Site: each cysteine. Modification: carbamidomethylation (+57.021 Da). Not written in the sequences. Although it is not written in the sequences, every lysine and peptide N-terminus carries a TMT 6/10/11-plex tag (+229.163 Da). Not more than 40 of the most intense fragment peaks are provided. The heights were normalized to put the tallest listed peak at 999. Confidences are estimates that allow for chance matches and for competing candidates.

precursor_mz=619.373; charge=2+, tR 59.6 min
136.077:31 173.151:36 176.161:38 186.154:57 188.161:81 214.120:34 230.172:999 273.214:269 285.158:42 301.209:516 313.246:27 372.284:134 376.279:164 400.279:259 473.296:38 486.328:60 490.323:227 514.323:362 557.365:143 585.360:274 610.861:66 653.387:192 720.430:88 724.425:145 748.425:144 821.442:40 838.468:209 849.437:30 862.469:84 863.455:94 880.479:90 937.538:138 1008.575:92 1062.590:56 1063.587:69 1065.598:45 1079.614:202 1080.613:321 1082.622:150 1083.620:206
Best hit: AVNAYNK
Assignment confidence: almost certain
PTMs: only the fixed ones | Monoisotopic mass: 1236.7232 Da | Cleavages seen: 6 of 6 | From protein: Extracellular ligand-binding receptor (Dhaf_4926, B8G0I4) | Residues: 99-105
Peak labels: 136.077 [immonium Y], 214.120 [internal VN], 230.172 [tag ion], 273.214 [a1+], 285.158 [internal VNA], 301.209 [b1+], 372.284 [a2+], 376.279 [y1+], 400.279 [b2+], 473.296 [y2-NH3+], 486.328 [a3+], 490.323 [y2+], 514.323 [b3+], 557.365 [a4+], 585.360 [b4+], 610.861 [prec-NH3++], 653.387 [y3+], 720.430 [a5+], 724.425 [y4+], 748.425 [b5+], 821.442 [y5-NH3+], 838.468 [y5+], 862.469 [b6+], 937.538 [y6+]

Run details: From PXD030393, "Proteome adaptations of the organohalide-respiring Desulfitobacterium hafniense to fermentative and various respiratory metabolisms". Origin (species): Desulfitobacterium hafniense DCB-2. Conditions of this sample: strain: DCB-2; material: cells; extract: OFF-Gel peptide fraction; fraction: 12. For digestion, trypsin was used. Acquisition details: instrument Orbitrap Fusion Lumos, fragmentation HCD.